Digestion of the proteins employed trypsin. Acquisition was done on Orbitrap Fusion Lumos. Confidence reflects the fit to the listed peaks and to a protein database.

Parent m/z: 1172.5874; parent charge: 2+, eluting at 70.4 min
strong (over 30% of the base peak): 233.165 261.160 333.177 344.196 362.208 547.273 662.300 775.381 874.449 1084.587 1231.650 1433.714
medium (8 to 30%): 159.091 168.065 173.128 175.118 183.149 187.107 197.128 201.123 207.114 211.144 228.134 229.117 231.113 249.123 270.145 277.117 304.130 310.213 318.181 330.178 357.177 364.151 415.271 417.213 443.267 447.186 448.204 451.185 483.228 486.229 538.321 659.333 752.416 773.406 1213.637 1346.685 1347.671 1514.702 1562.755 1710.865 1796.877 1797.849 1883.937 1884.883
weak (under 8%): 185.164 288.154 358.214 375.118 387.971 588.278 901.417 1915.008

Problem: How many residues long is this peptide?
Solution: Peptide length = 21 residues.

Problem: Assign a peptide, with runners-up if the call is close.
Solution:
* LFTVSSFESDFPLVLDVDGEK (prob. 99%)

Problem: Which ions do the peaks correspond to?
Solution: y10 (1084.587), b3-H2O (344.196), b2 (261.160), y7 (775.381), y6 (662.300), a2 (233.165), b3 (362.208), y5 (547.273), y8 (874.449), y3 (333.177), y11 (1231.650), y13 (1433.714), internal TV-CO (173.128), internal PLV (310.213), internal PLVLD (538.321), y4 (448.204), internal TV (201.123), internal FT (249.123), internal PL (211.144), internal FT-H2O (231.113), y14 (1562.755), internal TVS-H2O (270.145), b4-H2O (443.267), internal FE (277.117), y12 (1346.685), y16 (1796.877), internal SFE (364.151), internal VS (187.107), internal SSFE (451.185), internal SDFP (447.186), internal PL-CO (183.149), internal LD (229.117), y11-H2O (1213.637), internal TVS (288.154), internal FPL (358.214)

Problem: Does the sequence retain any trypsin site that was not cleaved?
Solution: None.

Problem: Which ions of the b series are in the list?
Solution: b2 and b3.

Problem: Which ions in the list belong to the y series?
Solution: y3, y4, y5, y6, y7, y8, y10, y11, y12, y13, y14 and y16.

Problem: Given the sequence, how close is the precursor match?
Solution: The deviation from the calculated m/z of 1172.5834 is +3.4 ppm.